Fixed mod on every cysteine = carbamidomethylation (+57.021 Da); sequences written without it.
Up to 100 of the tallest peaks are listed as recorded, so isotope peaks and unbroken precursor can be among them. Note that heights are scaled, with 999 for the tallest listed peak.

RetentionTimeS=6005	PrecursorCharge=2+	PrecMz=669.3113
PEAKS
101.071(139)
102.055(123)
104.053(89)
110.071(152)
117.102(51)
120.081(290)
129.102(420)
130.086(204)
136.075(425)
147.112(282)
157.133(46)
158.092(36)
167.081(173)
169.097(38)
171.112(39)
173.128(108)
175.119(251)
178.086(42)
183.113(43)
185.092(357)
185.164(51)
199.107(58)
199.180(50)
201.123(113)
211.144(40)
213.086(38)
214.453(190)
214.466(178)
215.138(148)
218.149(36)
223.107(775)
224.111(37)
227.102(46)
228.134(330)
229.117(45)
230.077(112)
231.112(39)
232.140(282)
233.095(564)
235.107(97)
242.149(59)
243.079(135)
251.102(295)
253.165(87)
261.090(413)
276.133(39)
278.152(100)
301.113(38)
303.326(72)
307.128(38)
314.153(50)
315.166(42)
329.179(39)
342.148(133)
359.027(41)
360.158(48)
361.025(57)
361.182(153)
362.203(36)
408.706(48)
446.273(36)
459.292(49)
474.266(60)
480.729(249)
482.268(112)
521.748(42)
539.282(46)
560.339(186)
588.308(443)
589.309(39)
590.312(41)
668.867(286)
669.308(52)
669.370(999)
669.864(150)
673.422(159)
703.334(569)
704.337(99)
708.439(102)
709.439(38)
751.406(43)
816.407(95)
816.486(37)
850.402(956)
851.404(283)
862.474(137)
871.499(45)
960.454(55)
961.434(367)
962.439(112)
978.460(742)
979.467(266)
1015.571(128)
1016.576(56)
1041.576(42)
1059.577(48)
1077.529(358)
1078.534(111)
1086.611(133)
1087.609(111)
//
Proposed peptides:
1) EMVQFDNLEGR (prob. 99%)
Chemical formula: C56H88N16O20S
Calculated mass: 1336.6082 Da
Error: -0.1 ppm
Matched intensity: 48%
Bond coverage: 9 of 10
Measured neutral mass: 1336.608 Da
Assigned peaks:
immonium Q	101.071
a1	102.055
immonium M	104.053
immonium F	120.081
y1-NH3	158.092
y1	175.119
int VQ	228.134
int DN	230.077
y2	232.140
a2	233.095
b2-H2O	243.079
b2	261.090
int QF	276.133
b3-H2O	342.148
b3	360.158
y3	361.182
y4	474.266
y8-H2O++	480.729
y5	588.308
y5 13C	589.309
precursor++	669.308
y6	703.334
y6 13C	704.337
y7	850.402
y7 13C	851.404
y8-H2O	960.454
y8-NH3	961.434
y8-NH3 13C	962.439
y8	978.460
y8 13C	979.467
y9	1077.529
y9 13C	1078.534

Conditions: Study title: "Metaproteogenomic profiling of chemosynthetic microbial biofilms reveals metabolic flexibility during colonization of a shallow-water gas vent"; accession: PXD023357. Sample details: organism: microbial mat metagenome (Epsilon- and Gammaproteobacteria); material: filamentous microbial biofilm; setting: shallow-water marine gas vent, about 3 m depth; extract: total protein, Laemmli buffer and urea, in-gel trypsin digest; method: label-free nanoLC-MS/MS, C18, Q Exactive HF, data-dependent acquisition. The digest was prepared with trypsin.